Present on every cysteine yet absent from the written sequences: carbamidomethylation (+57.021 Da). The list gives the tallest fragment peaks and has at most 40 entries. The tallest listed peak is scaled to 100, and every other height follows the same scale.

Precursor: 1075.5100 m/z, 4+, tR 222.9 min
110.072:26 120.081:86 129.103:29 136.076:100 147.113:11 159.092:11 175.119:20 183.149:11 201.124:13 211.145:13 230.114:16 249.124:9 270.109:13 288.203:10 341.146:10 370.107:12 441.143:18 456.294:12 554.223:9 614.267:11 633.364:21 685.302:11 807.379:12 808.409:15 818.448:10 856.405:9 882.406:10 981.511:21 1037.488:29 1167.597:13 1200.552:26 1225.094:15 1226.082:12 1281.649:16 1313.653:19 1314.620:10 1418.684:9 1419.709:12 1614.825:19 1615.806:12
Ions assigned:
175.119 → y1+
456.294 → y4+
818.448 → y7+
981.511 → y8+
1167.597 → y9+
1281.649 → y10+
1418.684 → y11+
1614.825 → y13+
1225.094 → y21++
1037.488 → b10+
1200.552 → b11+
1313.653 → b12+
856.405 → b9-H2O+
183.149 → int PL-CO
201.124 → int VT
211.145 → int PL
230.114 → int TQ
249.124 → int FT
270.109 → int PDG
341.146 → int PDGA
110.072 → H immonium
120.081 → F immonium
136.076 → Y immonium
159.092 → W immonium
Peptide matches:
1. KGGVTENTSYYIFTQCPDGAFEAFPVHNWYNFTPLAR isolated at M+1 [90%]
Elemental formula: C199H277N49O57S | Calculated monoisotopic mass: 4297.0004 Da | Explained intensity: 71% | Protein: General transcription factor IIF subunit 1 (GTF2F1, P35269) | Measured neutral mass: 4298.011 Da (M+1 peak) | Residues the ladder does not order: K1-Y10, F13-C16, P17-F24, P25-V26, N31-T33, P34-A36

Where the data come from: Sample: Homo sapiens. Sample details: material: primary fibroblasts; treatment: untreated control; extract: nuclear protein fraction; method: LC-MS/MS Q Exactive, data-dependent, label-free. Proteins were digested with trypsin. Frag. method: HCD.